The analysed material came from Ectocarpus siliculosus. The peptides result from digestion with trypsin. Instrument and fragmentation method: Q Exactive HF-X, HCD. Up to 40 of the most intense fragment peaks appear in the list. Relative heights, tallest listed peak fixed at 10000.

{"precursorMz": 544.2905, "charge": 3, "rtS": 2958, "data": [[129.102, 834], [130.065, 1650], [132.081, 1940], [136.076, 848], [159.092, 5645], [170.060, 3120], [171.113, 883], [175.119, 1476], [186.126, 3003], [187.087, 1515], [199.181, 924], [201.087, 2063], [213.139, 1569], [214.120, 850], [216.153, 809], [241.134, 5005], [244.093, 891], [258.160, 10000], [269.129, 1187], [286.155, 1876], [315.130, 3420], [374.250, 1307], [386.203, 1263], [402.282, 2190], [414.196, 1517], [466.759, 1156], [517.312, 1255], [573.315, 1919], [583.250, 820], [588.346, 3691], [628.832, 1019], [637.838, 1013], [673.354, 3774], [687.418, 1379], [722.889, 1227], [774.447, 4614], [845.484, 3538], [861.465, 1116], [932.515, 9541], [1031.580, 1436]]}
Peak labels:
  258.160 a2
  932.515 y9
  159.092 imm W
  774.447 y7
  673.354 y13²⁺
  588.346 y5
  845.484 y8
  315.130 AEN internal
  402.282 y3
  201.087 AE internal
  573.315 y11²⁺
  286.155 b2
  414.196 VAEN internal
  175.119 y1
  1031.580 y10
  687.418 y6
  517.312 y4
  722.889 y14²⁺
  466.759 y9²⁺
  628.832 y12-H2O²⁺
  637.838 y12²⁺
  244.093 EN internal
  171.113 VA internal
  214.120 NV internal
  583.250 b5-NH3
Candidate peptides:
#1 WVAENVSASVADKVR, 0.99
Precursor mass error: +1.3 ppm
Share of listed intensity explained: 72%
Backbone bonds with an ion: 13 of 14
Species: Ectocarpus siliculosus
Neutral mass: 1629.850 Da